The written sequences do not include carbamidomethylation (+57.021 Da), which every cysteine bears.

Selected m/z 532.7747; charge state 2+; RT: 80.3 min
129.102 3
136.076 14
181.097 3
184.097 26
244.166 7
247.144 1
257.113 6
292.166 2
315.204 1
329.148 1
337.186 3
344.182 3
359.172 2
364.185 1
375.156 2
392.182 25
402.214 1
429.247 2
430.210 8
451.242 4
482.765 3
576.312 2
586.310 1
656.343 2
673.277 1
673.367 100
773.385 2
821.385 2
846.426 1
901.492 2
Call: YK(+100.02)PFNAPK (prob. 0.99)
Modifications: succinylation on K2; Calculated monoisotopic mass: 1063.5338 Da; Precursor mass error: +0.9 ppm; Matched intensity: 77%; Protein match: 2-isopropylmalate synthase (LEU4, P06208); Precursor neutral mass: 1063.535 Da
Peak annotations: 129.102 -> y1-H2O | 136.076 -> immonium Y | 244.166 -> y2 | 315.204 -> y3 | 337.186 -> y6²⁺ | 359.172 -> internal PFN | 364.185 -> a2 | 375.156 -> b2-NH3 | 392.182 -> b2 | 429.247 -> y4 | 430.210 -> internal PFNA | 451.242 -> y7²⁺ | 576.312 -> y5 | 656.343 -> y6-NH3 | 673.367 -> y6 | 821.385 -> b6

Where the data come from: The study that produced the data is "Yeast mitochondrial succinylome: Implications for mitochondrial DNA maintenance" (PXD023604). Organism(s): Saccharomyces cerevisiae. Conditions of this sample: material: mitochondria (mitoplasts); genotype: wild type; extract: anti-succinyllysine enrichment. Digest: trypsin. Acquisition: HCD on LTQ Orbitrap Elite.